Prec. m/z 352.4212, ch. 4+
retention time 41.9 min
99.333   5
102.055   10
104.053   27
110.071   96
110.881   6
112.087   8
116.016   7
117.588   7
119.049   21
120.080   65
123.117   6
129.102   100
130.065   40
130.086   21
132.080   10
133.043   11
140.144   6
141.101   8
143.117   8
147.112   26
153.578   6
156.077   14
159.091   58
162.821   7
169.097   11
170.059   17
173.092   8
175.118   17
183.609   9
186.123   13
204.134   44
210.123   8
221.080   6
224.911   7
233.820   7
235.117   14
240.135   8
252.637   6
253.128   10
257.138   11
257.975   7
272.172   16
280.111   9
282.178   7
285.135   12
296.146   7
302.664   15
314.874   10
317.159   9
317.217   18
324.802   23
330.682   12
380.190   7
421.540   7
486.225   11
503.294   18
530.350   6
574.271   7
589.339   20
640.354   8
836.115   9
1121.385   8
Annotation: {"147.112": "y1 +K", "204.134": "y2 +G", "317.217": "y3 +L", "503.294": "y4 +W", "640.354": "y5 +H", "574.271": "y9++", "129.102": "y1-H2O", "130.086": "y1-NH3", "186.123": "y2-H2O", "102.055": "Imm-E", "104.053": "Imm-M", "110.071": "Imm-H", "120.080": "Imm-F", "133.043": "Imm-C(cam)", "159.091": "Imm-W"}
Match: MKAEC[Carbamidomethyl]FHWLGK (secure)
Chemical formula: C64H95N17O15S2
Intensity explained: 51%
Cleavages seen: 6 of 10
Protein's organism: Nitrospira moscoviensis
Residues whose order the peaks leave open: M1-K2, A3-F6

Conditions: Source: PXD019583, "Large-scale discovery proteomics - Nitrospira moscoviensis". Sample source (organism): Nitrospira moscoviensis. Sample conditions: run type: fraction series; strain: M-1; genome: NZ_CP011801.1; material: cells; medium: NOB mineral salts medium with nitrite; setting: membrane bioreactor, steady state; extract: soluble protein fraction, high pH reversed-phase fractionated; fraction: high pH fraction 6. Enzyme: trypsin. Instrument for these spectra: Q Exactive.